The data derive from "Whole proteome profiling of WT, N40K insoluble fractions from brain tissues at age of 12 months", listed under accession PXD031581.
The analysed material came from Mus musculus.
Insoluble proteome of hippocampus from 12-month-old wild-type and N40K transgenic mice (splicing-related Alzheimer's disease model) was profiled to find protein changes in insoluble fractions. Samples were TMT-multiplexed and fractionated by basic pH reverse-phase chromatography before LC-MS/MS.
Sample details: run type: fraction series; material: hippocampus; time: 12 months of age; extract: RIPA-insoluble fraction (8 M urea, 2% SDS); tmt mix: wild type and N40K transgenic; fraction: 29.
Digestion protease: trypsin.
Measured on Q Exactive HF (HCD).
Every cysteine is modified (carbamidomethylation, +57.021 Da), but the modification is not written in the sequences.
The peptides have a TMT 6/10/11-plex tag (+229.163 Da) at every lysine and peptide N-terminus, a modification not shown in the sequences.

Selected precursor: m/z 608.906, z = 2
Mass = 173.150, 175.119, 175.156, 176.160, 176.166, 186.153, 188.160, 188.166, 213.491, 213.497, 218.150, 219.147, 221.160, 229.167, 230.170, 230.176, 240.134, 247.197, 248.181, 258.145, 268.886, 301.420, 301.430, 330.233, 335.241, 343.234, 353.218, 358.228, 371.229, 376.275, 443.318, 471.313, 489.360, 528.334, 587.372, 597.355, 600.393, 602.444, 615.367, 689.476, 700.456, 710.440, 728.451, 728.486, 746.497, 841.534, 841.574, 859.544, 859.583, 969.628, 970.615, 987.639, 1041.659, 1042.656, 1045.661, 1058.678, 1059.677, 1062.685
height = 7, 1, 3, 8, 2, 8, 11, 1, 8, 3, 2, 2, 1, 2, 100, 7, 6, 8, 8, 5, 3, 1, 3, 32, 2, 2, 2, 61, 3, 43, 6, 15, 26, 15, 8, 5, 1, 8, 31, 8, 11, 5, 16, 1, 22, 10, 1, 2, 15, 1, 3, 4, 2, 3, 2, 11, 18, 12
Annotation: {"y1 +K": 376.275, "y2 +L": 489.360, "y3 +I": 602.444, "y4 +S": 689.476, "y5 +G": 746.497, "y6 +L": 859.583, "b1 +Q": 358.228, "b2 +L": 471.313, "b3 +G": 528.334, "b4 +S": 615.367, "b5 +I": 728.451, "b6 +L": 841.534, "y5-H2O": 728.486, "y6-H2O": 841.574, "b4-H2O": 597.355, "b5-H2O": 710.440, "a1": 330.233, "a2": 443.318, "a4": 587.372, "a5": 700.456, "p-NH3++": 600.393, "internal-LGS-H2O": 240.134, "internal-LGS": 258.145, "internal-LGSI": 371.229, "cleaved tag": 230.170}
Ranked matches:
- QLGSILK	99%
Modifications: only the fixed ones | Explained intensity: 75% | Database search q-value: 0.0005 | Neutral mass: 1215.797 Da